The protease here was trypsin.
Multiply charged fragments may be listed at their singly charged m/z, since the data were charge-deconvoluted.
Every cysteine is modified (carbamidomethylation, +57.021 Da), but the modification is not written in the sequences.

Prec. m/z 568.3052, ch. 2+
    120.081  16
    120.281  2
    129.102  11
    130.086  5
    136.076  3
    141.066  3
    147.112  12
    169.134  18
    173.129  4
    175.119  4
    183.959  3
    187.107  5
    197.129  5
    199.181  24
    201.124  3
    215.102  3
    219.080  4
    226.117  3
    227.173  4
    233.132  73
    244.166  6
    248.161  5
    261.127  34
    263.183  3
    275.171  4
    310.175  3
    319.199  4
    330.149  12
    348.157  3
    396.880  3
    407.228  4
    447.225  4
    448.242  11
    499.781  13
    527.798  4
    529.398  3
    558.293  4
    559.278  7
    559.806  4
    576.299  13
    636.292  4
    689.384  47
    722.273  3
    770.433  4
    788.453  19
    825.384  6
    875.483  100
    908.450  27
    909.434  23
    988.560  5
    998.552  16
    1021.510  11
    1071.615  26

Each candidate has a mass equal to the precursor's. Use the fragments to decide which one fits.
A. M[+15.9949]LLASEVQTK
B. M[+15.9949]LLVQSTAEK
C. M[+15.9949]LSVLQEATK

It is C, M[+15.9949]LSVLQEATK. Ion matches (b and y): 5 for A, 5 for B and 12 for C.

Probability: 99%
Annotated peaks: 129.10 [y1-H2O] | 130.09 [y1-NH3] | 147.11 [y1] | 173.13 [LS-CO internal] | 187.11 [SV internal] | 197.13 [b2-CH4SO] | 201.12 [LS internal] | 233.13 [a2] | 248.16 [y2] | 261.13 [b2] | 319.20 [y3] | 330.15 [b3-H2O] | 348.16 [b3] | 447.23 [b4] | 448.24 [y4] | 558.29 [y5-H2O] | 559.28 [y5-NH3] | 576.30 [y5] | 689.38 [y6] | 770.43 [y7-H2O] | 788.45 [y7] | 875.48 [y8] | 988.56 [y9]